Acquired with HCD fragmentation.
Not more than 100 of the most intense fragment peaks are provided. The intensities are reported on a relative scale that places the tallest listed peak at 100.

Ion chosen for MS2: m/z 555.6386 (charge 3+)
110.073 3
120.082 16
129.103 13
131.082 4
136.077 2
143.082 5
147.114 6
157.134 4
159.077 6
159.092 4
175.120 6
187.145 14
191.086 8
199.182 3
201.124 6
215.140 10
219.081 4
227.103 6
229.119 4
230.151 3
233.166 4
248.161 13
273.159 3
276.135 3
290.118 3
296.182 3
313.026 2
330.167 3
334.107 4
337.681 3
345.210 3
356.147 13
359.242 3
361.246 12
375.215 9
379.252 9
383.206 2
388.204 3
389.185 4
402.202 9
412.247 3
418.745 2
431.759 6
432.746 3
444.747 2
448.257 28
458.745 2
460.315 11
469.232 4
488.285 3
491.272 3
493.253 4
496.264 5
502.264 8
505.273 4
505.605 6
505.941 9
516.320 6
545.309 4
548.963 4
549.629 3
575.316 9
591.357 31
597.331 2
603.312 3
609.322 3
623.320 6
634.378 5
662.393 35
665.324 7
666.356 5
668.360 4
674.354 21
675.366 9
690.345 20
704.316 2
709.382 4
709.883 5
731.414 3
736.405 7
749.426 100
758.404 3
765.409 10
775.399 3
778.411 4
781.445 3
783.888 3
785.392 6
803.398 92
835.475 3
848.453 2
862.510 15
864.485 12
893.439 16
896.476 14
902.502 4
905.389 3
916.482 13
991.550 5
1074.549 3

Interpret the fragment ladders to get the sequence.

The precursor ion (m/z 555.6386, charge 3+) has a neutral mass of 1663.894 Da.

The y-ion series, read from the C-terminus, with a start of 19.018 (water plus a proton):
y1 147.114: +128.096 = K
y2 248.161: +101.047 = T
y3 361.246: +113.085 = L/I
y4 460.315: +99.069 = V
y5 591.357: +131.042 = M
y6 662.393: +71.036 = A
y7 749.426: +87.033 = S
y8 862.510: +113.084 = L/I
y9 991.550: +129.040 = E
Between the last y ion and the whole peptide (MH+): 673.35 = residues left unassigned

b ladder, starting at 1.007 for a proton, read from the N-terminus:
b2 230.151: +229.144 = perhaps K + T (order unknown)
b4 448.257: +218.106 = perhaps A + F (order unknown)
b5 545.309: +97.052 = P
b6 674.354: +129.045 = E
b7 803.398: +129.044 = E
b8 916.482: +113.084 = L/I
b10 1074.549: +158.067 = perhaps A + S, or G + T (order unknown)

Together the steps give <gap 229.144><gap 218.106>PEELSAMVLTK, with each open stretch written as its mass. L is written for L/I.

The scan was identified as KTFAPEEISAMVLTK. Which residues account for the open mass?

229.144 = KT (calculated 229.143)
218.106 = FA (calculated 218.106)
Calculated mass 1663.885 Da; observed 1663.894 Da.

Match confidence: 0.99
Assigned peaks: 147.114: y1 +K; 248.161: y2 +T; 361.246: y3 +L; 460.315: y4 +V; 591.357: y5 +M; 296.182: y5(2+); 662.393: y6 +A; 749.426: y7 +S; 375.215: y7(2+); 862.510: y8 +I; 431.759: y8(2+); 991.550: y9 +E; 609.322: y11(2+) +PE; 230.151: b2 +KT; 448.257: b4 +FA; 545.309: b5 +P; 273.159: b5(2+); 674.354: b6 +E; 337.681: b6(2+); 803.398: b7 +E; 402.202: b7(2+); 916.482: b8 +I; 458.745: b8(2+); 502.264: b9(2+) +S; 1074.549: b10 +A; 709.382: b13(2+) +MVL; 129.103: y1-H2O; 731.414: y7-H2O; 785.392: b7-H2O; 493.253: b9-H2O(2+); 775.399: a7; 549.629: precursor-H2O(3+); 131.082: int SA-CO; 159.077: int SA; 187.145: int LT-CO; 201.124: int IS; 215.140: int LT; 227.103: int PE; 290.118: int SAM; 330.167: int EIS; 356.147: int PEE; 389.185: int SAMV; 469.232: int PEEI; 120.082: imm(F); 709.883: b13(2+) 13C
Likely also present: SMDIDDFIR (2+), giving 175.120: y1; 219.081: b2; 334.107: b3; 665.324: y5; 778.411: y6; 893.439: y7